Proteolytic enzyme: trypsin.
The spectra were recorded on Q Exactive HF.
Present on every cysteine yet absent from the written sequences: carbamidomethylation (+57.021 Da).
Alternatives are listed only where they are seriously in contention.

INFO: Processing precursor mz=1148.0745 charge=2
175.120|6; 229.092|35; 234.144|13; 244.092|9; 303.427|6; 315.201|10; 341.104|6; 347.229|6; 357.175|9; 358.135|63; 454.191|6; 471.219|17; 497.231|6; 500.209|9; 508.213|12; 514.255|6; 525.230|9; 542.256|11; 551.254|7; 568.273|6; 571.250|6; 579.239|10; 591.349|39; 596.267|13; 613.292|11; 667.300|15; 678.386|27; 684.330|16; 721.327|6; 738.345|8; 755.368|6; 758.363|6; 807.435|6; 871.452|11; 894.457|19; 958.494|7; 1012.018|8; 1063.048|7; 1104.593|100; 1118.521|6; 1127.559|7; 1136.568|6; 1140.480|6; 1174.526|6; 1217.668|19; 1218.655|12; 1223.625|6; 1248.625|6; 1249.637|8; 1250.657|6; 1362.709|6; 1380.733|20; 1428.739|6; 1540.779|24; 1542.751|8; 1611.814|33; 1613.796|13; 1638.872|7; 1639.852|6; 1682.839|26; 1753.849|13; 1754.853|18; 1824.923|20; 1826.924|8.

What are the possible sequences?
{"NNEIAAAACYLPLSESPFISK": "99%"}

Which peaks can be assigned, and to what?
1104.593 (y10), 358.135 (b3), 591.349 (y5), 229.092 (b2), 1611.814 (y14), 678.386 (y6), 1682.839 (y15), 1540.779 (y13), 1380.733 (y12), 1824.923 (y17), 894.457 (y8), 1217.668 (y11), 471.219 (b4), 684.330 (b7), 667.300 (b7-NH3), 596.267 (b6-NH3), 234.144 (y2), 542.256 (b5), 613.292 (b6), 357.175 (internal NEI), 525.230 (b5-NH3), 244.092 (internal NE), 738.345 (b8-NH3), 341.104 (b3-NH3), 347.229 (y3), 454.191 (b4-NH3), 1174.526 (b11-NH3), 755.368 (b8), 807.435 (y7), 1362.709 (y12-H2O)

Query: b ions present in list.
b2, b3, b4, b5, b6, b7 and b8.

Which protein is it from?
Diadenylate cyclase (dacA, A0ABN3ZLC7), residues 178 to 198.